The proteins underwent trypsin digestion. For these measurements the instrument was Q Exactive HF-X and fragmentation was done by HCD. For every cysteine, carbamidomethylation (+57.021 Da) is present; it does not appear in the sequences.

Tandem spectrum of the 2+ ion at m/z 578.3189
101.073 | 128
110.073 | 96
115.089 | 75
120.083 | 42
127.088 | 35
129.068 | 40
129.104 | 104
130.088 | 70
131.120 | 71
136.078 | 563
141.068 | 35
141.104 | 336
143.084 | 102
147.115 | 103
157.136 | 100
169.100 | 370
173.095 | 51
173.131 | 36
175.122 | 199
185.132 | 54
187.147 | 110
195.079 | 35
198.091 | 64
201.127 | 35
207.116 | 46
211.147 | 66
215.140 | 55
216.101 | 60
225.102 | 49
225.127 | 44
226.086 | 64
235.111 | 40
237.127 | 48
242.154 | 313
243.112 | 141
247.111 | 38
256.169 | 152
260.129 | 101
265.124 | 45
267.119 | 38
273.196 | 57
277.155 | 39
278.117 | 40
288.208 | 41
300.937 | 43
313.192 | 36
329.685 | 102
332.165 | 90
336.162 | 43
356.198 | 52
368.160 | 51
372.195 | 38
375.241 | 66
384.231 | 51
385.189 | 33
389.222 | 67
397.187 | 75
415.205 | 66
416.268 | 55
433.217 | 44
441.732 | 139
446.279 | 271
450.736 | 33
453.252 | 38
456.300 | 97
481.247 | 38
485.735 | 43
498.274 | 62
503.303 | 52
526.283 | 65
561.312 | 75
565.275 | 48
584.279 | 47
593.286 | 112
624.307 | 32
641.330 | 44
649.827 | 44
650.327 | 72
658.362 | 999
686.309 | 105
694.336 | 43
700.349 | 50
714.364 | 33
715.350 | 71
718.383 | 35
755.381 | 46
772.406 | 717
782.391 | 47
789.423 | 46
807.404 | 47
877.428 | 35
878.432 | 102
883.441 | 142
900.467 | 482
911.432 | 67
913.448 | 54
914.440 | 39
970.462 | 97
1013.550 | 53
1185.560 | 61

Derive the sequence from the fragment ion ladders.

Taking the precursor at m/z 578.3189 with its charge of 2+, we get a neutral mass of 1154.623 Da.

From the C-terminus, the y series, with water plus one proton (19.018) as its origin:
y1 175.122: +156.104 = R
y2 288.208: +113.086 = L/I
y3 375.241: +87.033 = S
y4 446.279: +71.038 = A
y5 561.312: +115.033 = D
y6 658.362: +97.050 = P
y7 772.406: +114.044 = N
y8 900.467: +128.061 = Q
y9 1013.550: +113.083 = L/I
Spacing between the final y ion and MH+: 142.08 = maybe A + A

Stepping through the b ions from the N-terminus, beginning from a proton (1.007):
b2 143.084: +142.077 = maybe A + A
b3 256.169: +113.085 = L/I
b4 384.231: +128.062 = Q
b5 498.274: +114.043 = N

Combined: [142.077]LQNPDASLR. These steps give only the mass of each gap. L stands for leucine or isoleucine, which have the same mass.

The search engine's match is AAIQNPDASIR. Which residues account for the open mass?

Gap 142.077 -> AA (142.074)
Total: 1154.604 Da calculated, 1154.623 Da from the precursor.

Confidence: 99%
Assignments:
- y1, 175.122
- y2, 288.208
- y3, 375.241
- y4, 446.279
- y5, 561.312
- y6, 658.362
- y6^2, 329.685
- y7, 772.406
- y8, 900.467
- y8^2, 450.736
- y9, 1013.550
- b2, 143.084
- b3, 256.169
- b4, 384.231
- b5, 498.274
- y6-NH3, 641.330
- y7-NH3, 755.381
- y8-NH3, 883.441
- y8-H2O^2, 441.732
- b5-NH3, 481.247
- a2, 115.089
- internal AIQ, 313.192
- internal IQN, 356.198
- internal IQNP, 453.252
- imm. Q, 101.073